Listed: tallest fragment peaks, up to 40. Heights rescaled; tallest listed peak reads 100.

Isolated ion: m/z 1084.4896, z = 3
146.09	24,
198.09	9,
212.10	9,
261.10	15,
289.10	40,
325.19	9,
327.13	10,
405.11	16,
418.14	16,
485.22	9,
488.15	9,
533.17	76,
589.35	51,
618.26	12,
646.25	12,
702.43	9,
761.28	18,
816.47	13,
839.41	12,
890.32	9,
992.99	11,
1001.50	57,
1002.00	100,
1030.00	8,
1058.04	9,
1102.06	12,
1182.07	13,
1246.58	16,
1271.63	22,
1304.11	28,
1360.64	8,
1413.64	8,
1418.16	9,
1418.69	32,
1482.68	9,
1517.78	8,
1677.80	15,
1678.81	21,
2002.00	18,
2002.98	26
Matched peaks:
589.35,y5
702.43,y6
816.47,y7
1271.63,y11
1418.69,y12
1517.78,y13
1677.80,y14
839.41,y14 2+
2002.00,y17
1001.50,y17 2+
1058.04,y18 2+
289.10,b2
418.14,b3
533.17,b4
646.25,b5
761.28,b6
890.32,b7
992.99,y17-NH3 2+
261.10,a2
618.26,a5
212.10,internal-PN
325.19,internal-LPN
405.11,internal-C(cam)ED
485.22,internal-PNIC(cam)
1002.00,y17 2+ 13C
1678.81,y14 13C
Proposed peptide: (cam)-AC(cam)EDIDEC(cam)SLPNIC(cam)VFGTC(cam)HNLPGLFR
Conf.: 90%
PTMs: carbamidomethylation on the N-terminus, carbamidomethylation on C2, carbamidomethylation on C8, carbamidomethylation on C14 and carbamidomethylation on C19; Chemical formula: C137H211N39O45S4; Mass error: +5.1 ppm; Explained intensity: 77%; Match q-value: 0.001; Source protein: Fibrillin-1 (FBN1, P35555); Species: Homo sapiens

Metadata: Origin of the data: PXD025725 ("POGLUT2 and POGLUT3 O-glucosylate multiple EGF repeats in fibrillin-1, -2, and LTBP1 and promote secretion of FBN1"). Sample species: Homo sapiens. The sample: strain: HEK293T; material: recombinant protein purified from conditioned medium; genotype: wild type; protein: FBN1 N-terminal fragment. The sample was digested using trypsin. MS instrument: Q Exactive | fragmentation: HCD.